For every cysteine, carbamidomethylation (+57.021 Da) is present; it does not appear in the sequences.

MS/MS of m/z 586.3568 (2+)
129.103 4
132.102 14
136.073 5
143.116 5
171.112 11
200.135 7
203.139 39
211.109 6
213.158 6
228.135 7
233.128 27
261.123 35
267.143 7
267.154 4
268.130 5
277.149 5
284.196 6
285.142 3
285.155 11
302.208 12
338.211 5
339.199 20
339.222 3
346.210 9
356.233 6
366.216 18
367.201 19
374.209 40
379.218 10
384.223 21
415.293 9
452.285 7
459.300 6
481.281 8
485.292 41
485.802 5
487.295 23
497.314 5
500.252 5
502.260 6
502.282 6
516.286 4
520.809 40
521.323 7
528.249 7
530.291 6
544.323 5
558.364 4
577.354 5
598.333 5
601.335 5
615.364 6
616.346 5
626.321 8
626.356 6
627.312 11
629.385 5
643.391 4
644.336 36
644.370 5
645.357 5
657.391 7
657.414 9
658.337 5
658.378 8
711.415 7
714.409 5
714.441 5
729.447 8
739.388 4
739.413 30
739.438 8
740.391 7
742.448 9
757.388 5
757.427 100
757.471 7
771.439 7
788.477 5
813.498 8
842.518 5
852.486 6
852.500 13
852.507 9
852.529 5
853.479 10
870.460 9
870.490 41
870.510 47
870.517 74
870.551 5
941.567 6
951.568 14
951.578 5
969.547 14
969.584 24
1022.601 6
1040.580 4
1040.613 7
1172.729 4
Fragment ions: y1 +L 132.10, y2 +A 203.14, y3 +V 302.21, y4 +L 415.29, y7 +PYI 788.48, b2 +QV 228.14, b3 +G 285.16, b4 +V 384.22, b5 +P 481.28, b6 +Y 644.34, b7 +I 757.43, b8 +L 870.51, b9 +V 969.58, b10 +A 1040.61, y3-H2O 284.20, b2-NH3 211.11, b3-H2O 267.14, b3-NH3 268.13, b4-H2O 366.22, b4-NH3 367.20, b6-H2O 626.32, b6-NH3 627.31, b7-H2O 739.41, b7-NH3 740.39, b8-H2O 852.50, b8-NH3 853.48, b9-H2O 951.57, b10-H2O 1022.60, a2 200.14, a4 356.23, a6 616.35, a8 842.52, parent-H2O++ 577.35, internal VA-CO 143.12, internal VA 171.11, internal LV 213.16, internal PY-CO 233.13, internal PY 261.12, internal PYI 374.21, internal PYIL 487.30, internal PYILVA 657.39
Proposed peptide: QVGVPYILVAL
Conf.: 99%
Matched intensity: 56% | Bond coverage: 9 of 10 | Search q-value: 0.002 | Neutral mass: 1170.699 Da | Specificity: one end was not made by the enzyme

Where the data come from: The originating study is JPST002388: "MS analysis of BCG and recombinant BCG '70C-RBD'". The sample: organism: Mycobacterium bovis BCG; medium: Sauton medium; extract: SDS-PAGE gel band, in-gel trypsin digest. Protease used: trypsin. The spectra were recorded on TripleTOF 5600.